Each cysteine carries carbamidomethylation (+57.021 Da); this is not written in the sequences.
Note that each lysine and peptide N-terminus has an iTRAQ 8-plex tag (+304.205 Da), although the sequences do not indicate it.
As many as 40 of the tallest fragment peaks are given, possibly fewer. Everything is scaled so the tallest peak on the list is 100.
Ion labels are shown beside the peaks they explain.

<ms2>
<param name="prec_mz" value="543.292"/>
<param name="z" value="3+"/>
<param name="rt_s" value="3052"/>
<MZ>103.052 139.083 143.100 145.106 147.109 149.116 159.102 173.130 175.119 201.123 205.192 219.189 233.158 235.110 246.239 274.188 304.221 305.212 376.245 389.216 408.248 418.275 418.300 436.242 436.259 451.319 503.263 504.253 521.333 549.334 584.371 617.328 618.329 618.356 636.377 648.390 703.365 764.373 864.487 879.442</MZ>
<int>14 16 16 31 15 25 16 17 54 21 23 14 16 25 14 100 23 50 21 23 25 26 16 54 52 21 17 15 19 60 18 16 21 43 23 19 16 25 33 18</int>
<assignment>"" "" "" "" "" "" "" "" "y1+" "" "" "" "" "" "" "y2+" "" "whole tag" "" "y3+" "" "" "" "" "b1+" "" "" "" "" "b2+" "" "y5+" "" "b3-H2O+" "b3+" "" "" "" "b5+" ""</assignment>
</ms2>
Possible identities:
1. MLSLDFLDDVR, probability 99%
Modified residues: only the fixed ones
Molecular formula: C65[13C]7H118N17[15N]O22S
Matched intensity: 42%
Bond coverage: 8 of 10
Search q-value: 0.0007
From protein: Signal peptidase complex catalytic subunit SEC11 (SEC11A, A0ABI7YVE0)
Location: 82-92
Taxon: Felis catus
Residues the ladder does not order: L4-D5, L7-D8

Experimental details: Sample organism: Felis catus. Sample details: time: 7 days post-infection. Digest: trypsin. Acquisition was done on TripleTOF 5600.